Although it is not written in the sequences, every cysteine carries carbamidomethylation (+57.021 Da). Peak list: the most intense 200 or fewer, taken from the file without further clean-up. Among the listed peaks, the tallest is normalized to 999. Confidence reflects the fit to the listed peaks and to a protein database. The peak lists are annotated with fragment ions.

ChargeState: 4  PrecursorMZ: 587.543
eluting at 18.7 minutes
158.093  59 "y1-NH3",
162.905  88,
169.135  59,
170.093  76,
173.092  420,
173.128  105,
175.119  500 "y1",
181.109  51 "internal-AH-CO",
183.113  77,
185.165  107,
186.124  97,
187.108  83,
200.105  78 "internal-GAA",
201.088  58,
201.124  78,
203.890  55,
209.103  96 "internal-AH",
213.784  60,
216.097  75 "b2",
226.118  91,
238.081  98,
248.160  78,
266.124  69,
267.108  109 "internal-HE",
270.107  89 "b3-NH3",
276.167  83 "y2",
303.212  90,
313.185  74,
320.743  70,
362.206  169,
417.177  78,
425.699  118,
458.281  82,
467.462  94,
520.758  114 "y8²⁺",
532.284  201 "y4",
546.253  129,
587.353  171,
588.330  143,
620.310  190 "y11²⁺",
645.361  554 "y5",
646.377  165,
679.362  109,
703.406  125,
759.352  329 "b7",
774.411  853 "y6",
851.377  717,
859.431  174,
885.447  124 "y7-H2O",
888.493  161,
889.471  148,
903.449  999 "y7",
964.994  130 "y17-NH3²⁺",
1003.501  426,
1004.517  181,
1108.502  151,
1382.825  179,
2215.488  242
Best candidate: QSADRNSHLVGAAHEELQQTR
Estimated probability: 99%
Lower-ranked matches: none
Modified residues: none; Chemical formula: C95H155N35O35; Share of listed intensity explained: 45%; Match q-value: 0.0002; Measured neutral mass: 2346.143 Da; Order not shown by the fragments: Q1-S2, A3-S7, H8-V10, G11-A13

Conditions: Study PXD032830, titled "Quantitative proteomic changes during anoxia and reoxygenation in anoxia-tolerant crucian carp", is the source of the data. Conditions of this sample: organism: Carassius carassius. Protease used: trypsin. Instrument | Q Exactive.